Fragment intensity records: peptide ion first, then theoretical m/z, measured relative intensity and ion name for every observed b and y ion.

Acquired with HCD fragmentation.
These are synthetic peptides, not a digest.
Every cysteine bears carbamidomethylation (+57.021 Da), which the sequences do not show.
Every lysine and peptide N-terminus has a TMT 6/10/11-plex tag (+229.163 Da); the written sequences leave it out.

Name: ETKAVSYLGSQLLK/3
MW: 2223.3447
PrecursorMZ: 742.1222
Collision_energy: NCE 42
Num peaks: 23
359.213 23 b1
376.276 100 y1
409.271 21 y5^2
444.781 52 b4^2
460.260 8 b2
489.360 69 y2
494.324 55 y7^2
537.832 85 b6^2
602.444 32 y3
619.371 40 y9^2
675.905 20 b8^2
704.416 21 b9^2
730.502 6 y4
747.932 12 b10^2
811.961 11 b11^2
817.534 20 y5
868.503 3 b12^2
874.556 26 y6
888.555 13 b4
987.624 14 b5
1074.656 7 b6
1150.703 3 y8
1237.719 7 b7

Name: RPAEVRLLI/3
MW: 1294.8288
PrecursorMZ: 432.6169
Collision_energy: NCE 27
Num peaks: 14
132.102 100 y1
193.639 67 b1^2
245.186 29 y2
277.684 10 b3^2
342.206 81 b4^2
386.271 24 b1
391.740 10 b5^2
455.790 43 y8^2
469.790 19 b6^2
514.371 19 y4
582.874 14 b8^2
613.440 71 y5
742.482 29 y6
910.572 33 y8

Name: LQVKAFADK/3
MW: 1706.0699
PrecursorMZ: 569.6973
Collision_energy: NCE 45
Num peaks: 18
343.254 58 b1
376.276 100 y1
464.323 18 b4^2
471.313 98 b2
491.303 23 y2
499.842 12 b5^2
562.340 24 y3
569.355 14 y6^2
570.381 35 b3
573.376 8 b6^2
608.895 5 b7^2
618.889 7 y7^2
666.408 16 b8^2
682.919 8 y8^2
709.408 34 y4
780.445 46 y5
927.639 3 b4
1137.703 4 y6

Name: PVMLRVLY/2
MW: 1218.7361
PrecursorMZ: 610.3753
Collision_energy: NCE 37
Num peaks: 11
182.081 62 y1
295.165 46 y2
413.762 86 b5^2
426.291 38 b2
463.296 63 b6^2
519.838 95 b7^2
557.332 100 b3
663.419 20 y5
670.416 37 b4
794.459 34 y6
893.528 26 y7

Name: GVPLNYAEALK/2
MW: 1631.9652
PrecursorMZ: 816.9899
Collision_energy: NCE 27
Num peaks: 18
287.192 13 b1
376.276 31 y1
386.260 100 b2
489.360 12 y2
560.397 16 y3
596.397 7 b4
624.363 13 y9^2
689.440 8 y4
710.440 6 b5
760.477 10 y5
873.503 6 b6
923.540 5 y6
944.540 4 b7
1037.583 7 y7
1073.583 9 b8
1144.620 5 b9
1247.720 45 y9
1257.704 6 b10

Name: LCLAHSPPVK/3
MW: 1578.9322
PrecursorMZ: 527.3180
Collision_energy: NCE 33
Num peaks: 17
286.702 24 y3^2
335.228 100 y4^2
343.254 2 b1
376.276 13 y1
378.744 2 y5^2
412.736 32 b5^2
456.252 32 b6^2
475.344 8 y2
503.285 6 b2
504.779 8 b7^2
572.397 42 y3
616.369 11 b3
669.450 44 y4
687.406 40 b4
756.482 9 y5
824.465 10 b5
911.497 13 b6

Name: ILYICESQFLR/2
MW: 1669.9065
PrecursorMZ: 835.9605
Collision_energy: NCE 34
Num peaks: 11
175.119 38 y1
343.254 100 b1
456.338 62 b2
619.402 38 b3
650.362 23 y5
732.486 23 b4
939.435 15 y7
1021.559 8 b6
1052.519 15 y8
1215.583 15 y9
1328.667 23 y10

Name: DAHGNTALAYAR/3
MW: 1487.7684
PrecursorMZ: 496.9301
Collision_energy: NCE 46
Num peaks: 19
175.119 37 y1
246.156 8 y2
277.150 53 b3^2
305.661 24 b4^2
345.197 75 b1
362.682 21 b5^2
409.219 10 y3
413.206 4 b6^2
416.234 100 b2
448.725 1 b7^2
480.257 24 y4
553.293 14 b3
593.341 21 y5
610.315 8 b4
664.378 12 y6
724.358 3 b5
765.425 4 y7
879.468 2 y8
936.490 3 y9

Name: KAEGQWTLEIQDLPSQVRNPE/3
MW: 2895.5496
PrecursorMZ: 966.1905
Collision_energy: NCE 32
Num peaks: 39
245.113 8 y2
329.736 1 b2^2
359.156 1 y3
394.258 4 b3^2
422.768 1 b4^2
463.738 5 y8^2
486.798 14 b5^2
515.257 8 y4
520.280 2 y9^2
579.837 16 b6^2
587.428 3 b1
614.326 5 y5
630.361 41 b7^2
686.903 32 b8^2
742.384 4 y6
751.424 100 b9^2
787.508 2 b3
807.966 29 b10^2
829.416 6 y7
844.529 1 b4
871.996 14 b11^2
926.469 63 y8
929.509 54 b12^2
972.588 7 b5
986.051 13 b13^2
1039.553 21 y9
1142.123 1 b16^2
1154.580 15 y10
1155.572 8 y20^2
1158.667 3 b6
1191.657 1 b17^2
1259.715 3 b7
1282.639 14 y11
1326.729 2 b19^2
1372.799 3 b8
1395.723 7 y12
1501.842 3 b9
1524.765 3 y13
1637.849 1 y14